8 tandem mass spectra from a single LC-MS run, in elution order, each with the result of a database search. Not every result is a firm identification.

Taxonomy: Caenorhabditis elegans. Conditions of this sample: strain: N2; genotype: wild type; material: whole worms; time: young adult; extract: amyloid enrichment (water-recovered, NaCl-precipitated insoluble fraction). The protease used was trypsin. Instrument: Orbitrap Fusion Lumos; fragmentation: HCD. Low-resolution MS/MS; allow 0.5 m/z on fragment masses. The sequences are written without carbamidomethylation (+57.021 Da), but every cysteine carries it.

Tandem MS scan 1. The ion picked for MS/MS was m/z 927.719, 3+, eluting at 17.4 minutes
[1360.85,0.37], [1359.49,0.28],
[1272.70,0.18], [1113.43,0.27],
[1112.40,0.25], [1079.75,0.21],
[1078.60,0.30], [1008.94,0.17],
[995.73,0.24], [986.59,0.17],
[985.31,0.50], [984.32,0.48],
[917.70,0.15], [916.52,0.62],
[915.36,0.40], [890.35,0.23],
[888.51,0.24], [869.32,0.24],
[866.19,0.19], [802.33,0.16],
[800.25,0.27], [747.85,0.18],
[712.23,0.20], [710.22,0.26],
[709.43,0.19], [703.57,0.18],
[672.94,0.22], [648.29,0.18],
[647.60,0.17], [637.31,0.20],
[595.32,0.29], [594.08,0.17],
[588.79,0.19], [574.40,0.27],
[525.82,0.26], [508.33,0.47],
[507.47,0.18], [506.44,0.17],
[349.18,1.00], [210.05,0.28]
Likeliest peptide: QACRNTAIYSQESCQN(+0.98)CCSISSR
Confidence: 95%
Monoisotopic mass: 2780.1371 Da
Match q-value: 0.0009
From protein: Secreted protein (perm-2, O44145)
Order taken from the database: Q1-A7, S10-Q11, S13-C14, C18-I20, S21-R23
Fragment matches:
y3: 349.18
b11++: 647.60
y6: 709.43
b12++: 712.23
y13-NH3++ or y13-H2O++: 800.25
b7: 802.33
y7: 869.32
b15-H2O++: 890.35
b8: 915.36
y8: 984.32
b9: 1078.60
b9 isotope: 1079.75
y9: 1112.40
y11: 1359.49

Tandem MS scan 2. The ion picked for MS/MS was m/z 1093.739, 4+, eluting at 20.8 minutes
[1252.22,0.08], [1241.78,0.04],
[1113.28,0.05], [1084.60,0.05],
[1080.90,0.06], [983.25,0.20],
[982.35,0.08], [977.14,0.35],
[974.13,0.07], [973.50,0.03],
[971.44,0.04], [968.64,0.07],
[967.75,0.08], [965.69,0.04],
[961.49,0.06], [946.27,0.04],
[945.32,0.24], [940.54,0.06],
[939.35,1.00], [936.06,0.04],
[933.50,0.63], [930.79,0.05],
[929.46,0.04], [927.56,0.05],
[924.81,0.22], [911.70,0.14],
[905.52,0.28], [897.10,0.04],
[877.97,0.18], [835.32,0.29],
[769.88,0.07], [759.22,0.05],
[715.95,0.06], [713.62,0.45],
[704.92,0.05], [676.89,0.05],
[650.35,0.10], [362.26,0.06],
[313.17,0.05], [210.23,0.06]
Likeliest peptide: RETTKMVDSNHPDYSHECSIDQTTIPSQMGSNQYASQK isolated at M+1
Confidence: 85%
Monoisotopic mass: 4369.9274 Da
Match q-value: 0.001
From protein: Protein unc-87 (unc-87, P37806)
Order taken from the database: R1-D8, S9-H11, P12-D21, P26-M29, G30-A35, S36-K38
Fragment matches:
y3: 362.26
b11++: 650.35
y13++: 713.62
y14++: 769.88
b21+++: 835.32
b22+++: 877.97
b23-H2O+++: 905.52
b23+++: 911.70
a8: 933.50
b24-H2O+++: 939.35
b24+++: 945.32
b8: 961.49
y9: 982.35
b21++: 1252.22

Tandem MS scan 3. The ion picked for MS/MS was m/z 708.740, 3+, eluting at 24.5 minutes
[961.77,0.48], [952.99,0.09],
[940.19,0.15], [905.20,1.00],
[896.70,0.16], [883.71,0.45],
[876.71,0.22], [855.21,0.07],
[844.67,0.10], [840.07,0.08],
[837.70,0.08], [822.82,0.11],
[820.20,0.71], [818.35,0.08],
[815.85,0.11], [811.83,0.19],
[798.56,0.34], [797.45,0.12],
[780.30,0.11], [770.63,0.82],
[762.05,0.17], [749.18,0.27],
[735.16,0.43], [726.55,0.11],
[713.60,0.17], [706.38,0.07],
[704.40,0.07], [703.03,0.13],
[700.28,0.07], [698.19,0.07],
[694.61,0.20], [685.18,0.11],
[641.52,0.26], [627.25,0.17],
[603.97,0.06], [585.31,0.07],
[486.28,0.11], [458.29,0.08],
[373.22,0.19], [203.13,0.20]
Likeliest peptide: AMIGLVAGGGRTDKPLLK(+43.01)AGR
Confidence: 70%
Fragment matches:
b2: 203.13
b4: 373.22
a5: 458.29
b5: 486.28
b6: 585.31
y18+++: 603.97
y20+++: 685.18
y6: 700.28
precursor-H2O+++: 703.03
y13++: 706.38
y14++: 735.16
y15++: 770.63
y7: 797.45
y16++: 820.20
y17++: 876.71
y18++: 905.20
y19++: 961.77

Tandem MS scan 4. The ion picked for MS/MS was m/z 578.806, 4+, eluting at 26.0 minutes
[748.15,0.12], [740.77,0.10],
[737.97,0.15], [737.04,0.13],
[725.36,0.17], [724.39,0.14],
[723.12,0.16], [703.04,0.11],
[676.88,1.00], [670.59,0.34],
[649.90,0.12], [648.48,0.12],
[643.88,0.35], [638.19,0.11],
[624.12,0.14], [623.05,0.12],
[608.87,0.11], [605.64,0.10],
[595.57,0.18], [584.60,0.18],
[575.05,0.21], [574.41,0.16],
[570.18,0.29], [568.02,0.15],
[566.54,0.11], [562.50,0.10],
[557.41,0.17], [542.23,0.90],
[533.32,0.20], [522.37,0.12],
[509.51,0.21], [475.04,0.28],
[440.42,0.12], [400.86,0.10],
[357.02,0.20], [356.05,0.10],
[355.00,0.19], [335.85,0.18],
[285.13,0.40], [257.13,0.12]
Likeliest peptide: FHVNLLRKN(+0.98)GDISFHFNPR
Confidence: 80%
Other possibilities: FHVN(+0.98)LLRKNGDISFHFNPR 10%
The site of the modification is ambiguous.
From protein: 32 kDa beta-galactoside-binding lectin (lec-1, P36573)
Fragment matches (first sequence):
a2: 257.13
b2: 285.13
y5++: 335.85
y8++: 509.51
y4: 533.32
b9++: 562.50
y10++: 595.57
y16+++ or y11-H2O++: 643.88
b11++: 648.48
y5: 670.59
y17+++: 676.88
b6: 724.39

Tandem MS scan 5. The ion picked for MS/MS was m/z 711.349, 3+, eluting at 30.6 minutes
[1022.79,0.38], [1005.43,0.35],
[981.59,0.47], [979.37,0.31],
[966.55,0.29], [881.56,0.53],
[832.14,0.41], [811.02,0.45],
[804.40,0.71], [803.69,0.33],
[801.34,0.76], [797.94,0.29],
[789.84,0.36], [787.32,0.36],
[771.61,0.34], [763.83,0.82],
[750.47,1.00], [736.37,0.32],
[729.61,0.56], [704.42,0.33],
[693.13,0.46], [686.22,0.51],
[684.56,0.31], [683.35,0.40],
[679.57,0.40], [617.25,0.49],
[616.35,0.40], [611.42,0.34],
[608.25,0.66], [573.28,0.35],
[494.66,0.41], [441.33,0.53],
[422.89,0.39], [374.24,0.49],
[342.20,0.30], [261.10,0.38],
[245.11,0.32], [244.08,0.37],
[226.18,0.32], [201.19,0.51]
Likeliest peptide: SLQDEMQQQDEAIAK(+43.01)LNK
Confidence: 85%
Monoisotopic mass: 2131.0215 Da
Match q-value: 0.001
From protein: Myosin-4 (unc-54, P02566)
Order taken from the database: S1-L2, Q3-E5, Q8-A12, A14-K15, N17-K18
Fragment matches:
b2: 201.19
y2: 261.10
y3: 374.24
b5: 573.28
y5: 616.35
b6: 704.42
y6: 729.61
b7: 832.14
y16++: 966.55

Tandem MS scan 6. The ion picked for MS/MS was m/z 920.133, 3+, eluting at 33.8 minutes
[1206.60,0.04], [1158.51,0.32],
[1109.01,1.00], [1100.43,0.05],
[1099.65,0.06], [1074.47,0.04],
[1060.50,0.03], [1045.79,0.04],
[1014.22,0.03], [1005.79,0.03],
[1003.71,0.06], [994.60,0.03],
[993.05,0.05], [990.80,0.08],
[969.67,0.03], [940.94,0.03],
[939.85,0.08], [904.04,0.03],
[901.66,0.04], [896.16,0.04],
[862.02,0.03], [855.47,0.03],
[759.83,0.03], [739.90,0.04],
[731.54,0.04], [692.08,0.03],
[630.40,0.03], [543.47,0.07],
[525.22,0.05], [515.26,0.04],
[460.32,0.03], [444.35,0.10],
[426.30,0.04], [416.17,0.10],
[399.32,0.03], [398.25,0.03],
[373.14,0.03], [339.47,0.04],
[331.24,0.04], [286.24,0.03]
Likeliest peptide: ASDGIVPLQSGTNKLASQ(+0.98)AGMTGIGMPR
Confidence: 70%
Other possibilities: ASDGIVPLQSGTN(+0.98)KLASQAGMTGIGMPR 20%
The site of the modification is ambiguous.
From protein: Calponin-like protein OV9M (clik-1, Q23050)
Fragment matches (first sequence):
b4: 331.24
b5-H2O: 426.30
b5: 444.35
y4: 460.32
b6: 543.47
y6: 630.40
y7: 731.54
y18++: 896.16
y9-H2O: 901.66
y10: 990.80
y20++: 1003.71
y22++: 1109.01
y23++: 1158.51
y12: 1206.60

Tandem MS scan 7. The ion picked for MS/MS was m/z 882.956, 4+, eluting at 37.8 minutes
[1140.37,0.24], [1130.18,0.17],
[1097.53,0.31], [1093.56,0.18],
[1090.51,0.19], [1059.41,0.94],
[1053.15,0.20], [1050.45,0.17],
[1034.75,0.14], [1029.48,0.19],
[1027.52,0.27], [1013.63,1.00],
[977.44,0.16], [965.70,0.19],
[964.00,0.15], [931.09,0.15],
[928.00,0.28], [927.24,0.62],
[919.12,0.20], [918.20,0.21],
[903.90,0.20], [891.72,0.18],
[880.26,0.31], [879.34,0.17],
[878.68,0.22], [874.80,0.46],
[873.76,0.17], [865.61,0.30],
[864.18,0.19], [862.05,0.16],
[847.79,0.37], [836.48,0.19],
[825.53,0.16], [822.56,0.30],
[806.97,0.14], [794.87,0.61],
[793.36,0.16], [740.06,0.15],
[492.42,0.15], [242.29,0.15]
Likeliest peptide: AAVIHGSDLREMSEDQLAEIIKYHSEIVFAR isolated at M+1
Confidence: 45%
Fragment matches:
b3: 242.29
y4 or b5: 492.42
a9: 836.48
b17-H2O++: 918.20
b17++: 927.24
b21++: 1140.37

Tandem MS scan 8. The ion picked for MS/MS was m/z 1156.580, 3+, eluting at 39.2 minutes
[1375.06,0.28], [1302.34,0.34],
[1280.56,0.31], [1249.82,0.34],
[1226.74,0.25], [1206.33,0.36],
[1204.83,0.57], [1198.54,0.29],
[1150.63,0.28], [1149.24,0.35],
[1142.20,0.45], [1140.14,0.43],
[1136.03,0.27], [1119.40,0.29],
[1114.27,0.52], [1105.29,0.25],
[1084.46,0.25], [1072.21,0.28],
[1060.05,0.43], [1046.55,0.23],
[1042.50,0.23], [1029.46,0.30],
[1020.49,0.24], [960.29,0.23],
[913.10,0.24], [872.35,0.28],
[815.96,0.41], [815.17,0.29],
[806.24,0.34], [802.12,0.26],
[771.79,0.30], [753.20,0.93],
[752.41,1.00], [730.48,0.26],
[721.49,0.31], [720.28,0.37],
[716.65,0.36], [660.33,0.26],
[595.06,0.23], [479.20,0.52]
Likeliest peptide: TVPTPPLKCYVGLYSTSVPSLQTGAEQLCDGK isolated at M+1
Confidence: 60%
Fragment matches:
y4: 479.20
y12++: 660.33
y6: 720.28
y14++: 752.41
y15++: 802.12
y9-NH3: 960.29
precursor-H2O+++: 1150.63
y11: 1206.33